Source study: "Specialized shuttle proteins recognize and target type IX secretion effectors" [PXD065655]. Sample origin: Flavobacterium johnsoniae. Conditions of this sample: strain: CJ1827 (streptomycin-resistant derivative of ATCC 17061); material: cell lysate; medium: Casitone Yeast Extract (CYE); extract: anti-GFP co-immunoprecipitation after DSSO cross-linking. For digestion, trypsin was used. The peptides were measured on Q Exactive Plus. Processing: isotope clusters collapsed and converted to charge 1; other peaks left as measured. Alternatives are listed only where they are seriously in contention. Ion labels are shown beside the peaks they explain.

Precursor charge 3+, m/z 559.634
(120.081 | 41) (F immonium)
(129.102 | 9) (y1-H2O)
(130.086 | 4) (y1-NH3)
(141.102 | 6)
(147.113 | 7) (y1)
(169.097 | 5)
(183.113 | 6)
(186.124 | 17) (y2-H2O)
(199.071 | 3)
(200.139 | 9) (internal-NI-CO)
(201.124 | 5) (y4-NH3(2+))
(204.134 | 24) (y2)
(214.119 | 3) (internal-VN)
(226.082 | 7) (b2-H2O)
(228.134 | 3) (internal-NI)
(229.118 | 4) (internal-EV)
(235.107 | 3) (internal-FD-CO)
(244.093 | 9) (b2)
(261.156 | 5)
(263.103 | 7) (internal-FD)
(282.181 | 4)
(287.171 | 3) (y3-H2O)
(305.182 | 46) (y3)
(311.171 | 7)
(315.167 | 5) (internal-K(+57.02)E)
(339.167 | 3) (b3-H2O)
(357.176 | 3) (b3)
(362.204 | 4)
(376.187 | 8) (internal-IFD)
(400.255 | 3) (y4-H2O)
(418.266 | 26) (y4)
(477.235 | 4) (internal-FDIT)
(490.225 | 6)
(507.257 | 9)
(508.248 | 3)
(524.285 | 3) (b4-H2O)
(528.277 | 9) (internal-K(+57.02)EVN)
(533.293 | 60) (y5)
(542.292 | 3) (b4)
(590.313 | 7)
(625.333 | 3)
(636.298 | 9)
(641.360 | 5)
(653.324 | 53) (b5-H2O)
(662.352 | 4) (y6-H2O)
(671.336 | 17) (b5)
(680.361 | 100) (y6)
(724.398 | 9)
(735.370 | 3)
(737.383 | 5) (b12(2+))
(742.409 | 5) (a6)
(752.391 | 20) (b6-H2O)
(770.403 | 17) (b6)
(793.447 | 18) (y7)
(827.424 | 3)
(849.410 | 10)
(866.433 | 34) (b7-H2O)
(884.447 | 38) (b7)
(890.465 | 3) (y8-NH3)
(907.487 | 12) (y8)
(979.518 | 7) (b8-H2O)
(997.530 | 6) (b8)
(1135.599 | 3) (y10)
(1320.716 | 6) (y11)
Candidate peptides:
1. ENIK(+57.02)EVNIFDITGK | 90%
Modifications: carbamidomethylation on K4
Share of listed intensity explained: 87%
Cleavages seen: 12 of 13
From protein: T9SS sorting signal type C domain-containing protein (SAMN05444388_1341, A0A1M5WDX0)
Residues: 405-418
Measured neutral mass: 1675.880 Da